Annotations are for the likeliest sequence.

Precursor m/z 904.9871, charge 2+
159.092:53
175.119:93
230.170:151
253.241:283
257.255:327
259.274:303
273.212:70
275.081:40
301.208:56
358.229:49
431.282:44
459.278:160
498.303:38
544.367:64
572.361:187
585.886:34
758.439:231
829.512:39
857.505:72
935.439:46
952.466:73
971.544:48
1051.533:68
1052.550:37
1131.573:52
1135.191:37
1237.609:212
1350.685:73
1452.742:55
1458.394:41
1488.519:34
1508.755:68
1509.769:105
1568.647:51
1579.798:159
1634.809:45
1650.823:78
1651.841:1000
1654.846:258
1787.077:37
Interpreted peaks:
ion	m/z
y1 +R	175.119
y7	952.466
y8 +V	1051.533
y9 +W	1237.609
y10 +I	1350.685
y12 +GT	1508.755
b1 +[TMT6plex]-A	301.208
b2 +G	358.229
b3 +T	459.278
b4 +I	572.361
b5 +W	758.439
b6 +V	857.505
b7 +N	971.544
b8 +C[Carbamidomethyl]	1131.573
y4-NH3	498.303
y7-NH3	935.439
a1	273.212
a3	431.282
a4	544.367
a6	829.512
Imm-W	159.092
whole tag	230.170
y12 isotope	1509.769
Possible sequences: {"[TMT6plex]-AGTIWVNC[Carbamidomethyl]YNILR": "99%"}
Mods: a TMT 6/10/11-plex tag on the N-terminus and carbamidomethylation on C8
Molecular formula: C79[13C]4H130N21[15N]O21S
Precursor mass error: -0.5 ppm
Protein: Omega-crystallin (MGAL_10B023521, A0A8B6GKQ4)
Position in protein: 443-455
Neutral mass: 1807.960 Da
Order not shown by the fragments: Y9-L12

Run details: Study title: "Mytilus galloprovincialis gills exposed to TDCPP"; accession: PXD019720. This sample is of Mytilus galloprovincialis origin. Experimental condition: run type: fraction series; material: gills; mixed conditions: control, solvent control (acetone) and TDCPP 10 µg/L at 7 and 28 days; extract: high pH reversed-phase peptide fraction; fraction: fraction 8. Protease used: trypsin. Spectra were acquired on LTQ Orbitrap Elite.